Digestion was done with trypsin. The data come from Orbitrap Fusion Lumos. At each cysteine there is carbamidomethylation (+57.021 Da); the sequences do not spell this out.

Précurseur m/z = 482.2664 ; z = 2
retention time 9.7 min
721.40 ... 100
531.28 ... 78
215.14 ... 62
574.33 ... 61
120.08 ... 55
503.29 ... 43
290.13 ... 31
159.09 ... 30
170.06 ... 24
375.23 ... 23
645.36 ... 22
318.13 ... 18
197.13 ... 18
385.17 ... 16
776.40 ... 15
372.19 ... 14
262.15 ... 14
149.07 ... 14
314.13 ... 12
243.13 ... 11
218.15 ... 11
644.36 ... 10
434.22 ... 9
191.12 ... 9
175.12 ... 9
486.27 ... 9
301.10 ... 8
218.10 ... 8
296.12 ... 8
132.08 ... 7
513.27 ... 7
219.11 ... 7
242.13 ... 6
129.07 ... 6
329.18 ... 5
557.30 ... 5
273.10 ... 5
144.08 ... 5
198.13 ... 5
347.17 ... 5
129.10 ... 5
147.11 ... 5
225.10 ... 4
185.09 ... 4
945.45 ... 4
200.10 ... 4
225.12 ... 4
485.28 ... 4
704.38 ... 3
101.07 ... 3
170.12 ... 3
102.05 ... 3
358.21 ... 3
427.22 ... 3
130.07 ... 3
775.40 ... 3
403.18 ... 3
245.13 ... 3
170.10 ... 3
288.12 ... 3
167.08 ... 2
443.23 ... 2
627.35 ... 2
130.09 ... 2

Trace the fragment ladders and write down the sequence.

The neutral mass is 962.518 Da for the 2+ precursor at m/z 482.2664.

Reading the y ions from the C-terminus, with water plus a proton (19.018) as the start:
y1 175.12: +156.10 = R
y2 262.15: +87.03 = S
y3 375.23: +113.08 = L/I
y4 503.29: +128.06 = Q
y5 574.33: +71.04 = A
y6 721.40: +147.07 = F
What remains between the final y ion and the whole peptide (MH+)? 242.13 = possibly E + L/I, or K + N

Result: [gap 242.13]FAQLSR, incomplete where a mass is shown. L is written for L/I.

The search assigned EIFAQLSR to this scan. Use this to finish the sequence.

242.13 Da is EI, whose residues add up to 242.127.
The peptide's calculated mass is 962.519 Da.

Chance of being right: 0.99
Matched peaks: y1+ (175.12), y2+ (262.15), y3+ (375.23), y4+ (503.29), y5+ (574.33), y6+ (721.40), b2+ (243.13), y3-NH3+ (358.21), y4-H2O+ (485.28), y4-NH3+ (486.27), y5-NH3+ (557.30), b2-H2O+ (225.12), b3-H2O+ (372.19), b4-H2O+ (443.23), a1+ (102.05), a2+ (215.14), internal FA-CO (191.12), internal AQ (200.10), internal FA (219.11), internal QLS (329.18), internal FAQ (347.17), immonium Q (101.07), immonium F (120.08)